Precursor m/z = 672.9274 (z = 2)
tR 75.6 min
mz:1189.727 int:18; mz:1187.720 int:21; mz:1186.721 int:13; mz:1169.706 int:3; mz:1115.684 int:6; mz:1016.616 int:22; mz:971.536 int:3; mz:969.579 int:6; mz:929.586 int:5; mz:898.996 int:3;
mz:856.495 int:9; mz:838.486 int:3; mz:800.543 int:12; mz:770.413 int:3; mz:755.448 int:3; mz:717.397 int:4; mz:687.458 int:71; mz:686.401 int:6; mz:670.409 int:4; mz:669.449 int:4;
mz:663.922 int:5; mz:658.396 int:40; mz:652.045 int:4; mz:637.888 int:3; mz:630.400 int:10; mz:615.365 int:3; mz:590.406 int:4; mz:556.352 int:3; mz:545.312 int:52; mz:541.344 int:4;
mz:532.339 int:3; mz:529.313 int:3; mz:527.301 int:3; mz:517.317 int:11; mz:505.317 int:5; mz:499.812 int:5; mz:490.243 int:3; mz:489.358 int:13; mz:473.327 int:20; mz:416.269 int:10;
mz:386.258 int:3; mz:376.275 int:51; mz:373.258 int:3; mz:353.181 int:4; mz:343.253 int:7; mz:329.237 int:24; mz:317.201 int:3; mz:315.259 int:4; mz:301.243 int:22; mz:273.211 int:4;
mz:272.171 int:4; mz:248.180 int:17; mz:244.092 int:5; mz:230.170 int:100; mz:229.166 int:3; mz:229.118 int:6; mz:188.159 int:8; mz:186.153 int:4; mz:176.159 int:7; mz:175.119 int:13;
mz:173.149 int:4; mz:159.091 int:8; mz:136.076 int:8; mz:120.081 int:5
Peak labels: 230.170 is tag ion | 687.458 is y4 | 545.312 is b3 | 376.275 is y1 | 658.396 is b4 | 329.237 is b1 | 1016.616 is y7 | 301.243 is a1 | 489.358 is y2 | 800.543 is y5 | 517.317 is a3 | 416.269 is b2 | 630.400 is a4 | 856.495 is b6 | 969.579 is b7 | 663.922 is precursor-H2O^2 | 929.586 is y6 | 499.812 is y7-H2O^2 | 590.406 is y3 | 669.449 is y4-H2O | 755.448 is b5 | 838.486 is b6-H2O | 527.301 is b3-H2O
Peptide: (+229.16)-VSELPTLK(+229.16)
Conf.: 99%
Competing matches: none close
PTMs: a TMT 6/10/11-plex tag on the N-terminus and a TMT 6/10/11-plex tag on K8; Molecular formula: C56[13C]8H111N11[15N]2O17; Calculated monoisotopic mass: 1343.8430 Da; Precursor mass error: -2.0 ppm; Cleavages seen: 7 of 7; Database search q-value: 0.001; From protein: Trehalose 6-phosphate phosphatase (Tppl, Q9VM18); Protein positions: 239-246; Protein's organism: Drosophila melanogaster; Neutral mass: 1343.840 Da

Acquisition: Species sampled: Drosophila melanogaster. Sample details: run type: fraction series; strain: w1118; material: thorax (skeletal muscle), male; mixed conditions: age 1 week and 8 weeks; fraction: 3. The sample was digested using trypsin. Instrument: Orbitrap Fusion; fragmentation: HCD.